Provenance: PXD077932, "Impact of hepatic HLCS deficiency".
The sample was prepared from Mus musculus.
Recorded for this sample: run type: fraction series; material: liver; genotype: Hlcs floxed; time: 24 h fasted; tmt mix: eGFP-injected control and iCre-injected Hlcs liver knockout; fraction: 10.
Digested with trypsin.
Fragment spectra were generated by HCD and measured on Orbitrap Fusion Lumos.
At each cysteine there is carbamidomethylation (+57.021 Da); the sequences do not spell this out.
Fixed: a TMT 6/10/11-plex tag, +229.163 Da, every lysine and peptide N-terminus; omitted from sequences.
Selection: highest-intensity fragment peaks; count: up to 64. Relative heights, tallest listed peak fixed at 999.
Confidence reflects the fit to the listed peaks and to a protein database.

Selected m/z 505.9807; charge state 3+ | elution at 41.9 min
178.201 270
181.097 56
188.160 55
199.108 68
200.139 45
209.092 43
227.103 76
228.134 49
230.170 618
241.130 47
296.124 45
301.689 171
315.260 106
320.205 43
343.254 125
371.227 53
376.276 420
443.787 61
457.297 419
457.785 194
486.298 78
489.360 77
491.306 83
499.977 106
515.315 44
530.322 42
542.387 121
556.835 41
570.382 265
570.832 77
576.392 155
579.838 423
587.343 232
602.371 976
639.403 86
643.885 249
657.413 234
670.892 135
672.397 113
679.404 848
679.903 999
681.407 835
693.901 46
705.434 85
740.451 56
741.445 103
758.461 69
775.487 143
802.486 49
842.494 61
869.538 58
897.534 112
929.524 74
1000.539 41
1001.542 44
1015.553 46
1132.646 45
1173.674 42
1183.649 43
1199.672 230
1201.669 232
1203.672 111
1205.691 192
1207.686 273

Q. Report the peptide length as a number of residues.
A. Number of residues: 9.

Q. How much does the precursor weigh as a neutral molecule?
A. 1514.920 Da, from (m/z − 1.00728) × 3.

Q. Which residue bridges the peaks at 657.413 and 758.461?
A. Peak-to-peak difference 101.048; matches threonine (T), residue mass 101.048.

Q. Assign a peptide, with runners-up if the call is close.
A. LNLSTRPEK
Confidence in the match: 99%

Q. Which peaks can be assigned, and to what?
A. 230.170 [tag ion]; 301.689 [y3²⁺]; 315.260 [a1]; 343.254 [b1]; 371.227 [y4-NH3²⁺]; 376.276 [y1]; 457.297 [b2]; 457.785 [b6²⁺]; 499.977 [precursor-H2O³⁺]; 530.322 [y7²⁺]; 542.387 [a3]; 570.382 [b3]; 570.832 [b8²⁺]; 587.343 [y8²⁺]; 602.371 [y3]; 639.403 [b4-H2O]; 657.413 [b4]; 740.451 [b5-H2O]; 758.461 [b5]; 842.494 [y5-NH3]; 897.534 [b6-NH3]; 929.524 [y6-NH3]; 1173.674 [y8]

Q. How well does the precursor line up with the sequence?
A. A theoretical m/z of 505.9802 puts the error at +1.1 ppm.

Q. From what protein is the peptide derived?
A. Threonine--tRNA ligase 1, cytoplasmic (Tars1, Q9D0R2), residues 495 to 503.

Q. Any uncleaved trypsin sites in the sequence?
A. There are none.

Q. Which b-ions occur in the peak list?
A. b1, b2, b3, b4, b5, b6 and b8.